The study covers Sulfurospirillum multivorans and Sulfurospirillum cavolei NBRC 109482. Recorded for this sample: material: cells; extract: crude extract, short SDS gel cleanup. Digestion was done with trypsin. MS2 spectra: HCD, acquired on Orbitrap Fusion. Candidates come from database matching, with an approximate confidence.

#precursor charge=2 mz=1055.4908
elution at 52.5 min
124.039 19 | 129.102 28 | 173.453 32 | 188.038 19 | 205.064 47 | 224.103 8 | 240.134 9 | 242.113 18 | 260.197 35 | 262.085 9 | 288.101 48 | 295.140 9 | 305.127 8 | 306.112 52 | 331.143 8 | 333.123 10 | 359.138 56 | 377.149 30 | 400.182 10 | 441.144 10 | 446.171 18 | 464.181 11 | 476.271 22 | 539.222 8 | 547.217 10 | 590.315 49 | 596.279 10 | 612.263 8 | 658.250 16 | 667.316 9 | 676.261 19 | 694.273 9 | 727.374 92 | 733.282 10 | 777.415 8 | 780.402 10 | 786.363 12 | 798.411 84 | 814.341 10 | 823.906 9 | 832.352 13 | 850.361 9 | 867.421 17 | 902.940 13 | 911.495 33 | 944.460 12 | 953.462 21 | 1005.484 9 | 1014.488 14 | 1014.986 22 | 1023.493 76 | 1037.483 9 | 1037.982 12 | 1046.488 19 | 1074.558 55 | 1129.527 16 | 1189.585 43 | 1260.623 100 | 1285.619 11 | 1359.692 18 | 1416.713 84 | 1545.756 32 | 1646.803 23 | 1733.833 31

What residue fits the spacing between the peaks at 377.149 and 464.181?
gap=87.032; residue=serine (S); residue mass=87.032

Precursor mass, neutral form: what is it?
2108.967 Da, found by subtracting 1.00728 from the m/z and multiplying the difference by 2.

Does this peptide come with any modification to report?
Affirmative: oxidation on M2.

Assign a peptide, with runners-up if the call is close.
GM(ox)TASTEGVADYLAHNSEKL
P(correct): 99%

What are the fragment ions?
1260.62 is y11, 727.37 is y6, 798.41 is y7, 1416.71 is y13, 1023.49 is precursor-CH4SO(2+), 359.14 is b4-H2O, 1074.56 is y9, 306.11 is b3, 590.32 is y5, 288.10 is b3-H2O, 205.06 is b2, 1189.59 is y10, 260.20 is y2, 911.50 is y8, 1545.76 is y14, 1733.83 is y16, 377.15 is b4, 1646.80 is y15, 476.27 is y4, 953.46 is y18(2+), 1046.49 is precursor-H2O(2+), 676.26 is b7-H2O, 242.11 is b3-CH4SO, 1359.69 is y12, 446.17 is b5-H2O, 867.42 is y16(2+), 832.35 is b9-H2O, 902.94 is y17(2+), 944.46 is y18-H2O(2+), 786.36 is b9-CH4SO, 464.18 is b5, 780.40 is y7-H2O, 547.22 is b6-H2O, 400.18 is b5-CH4SO, 733.28 is b8-H2O, 823.91 is y15(2+), 694.27 is b7, 850.36 is b9

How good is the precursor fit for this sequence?
m/z (calc) = 1055.4915; error = -0.7 ppm.

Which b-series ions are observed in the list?
b2, b3, b4, b5, b7 and b9.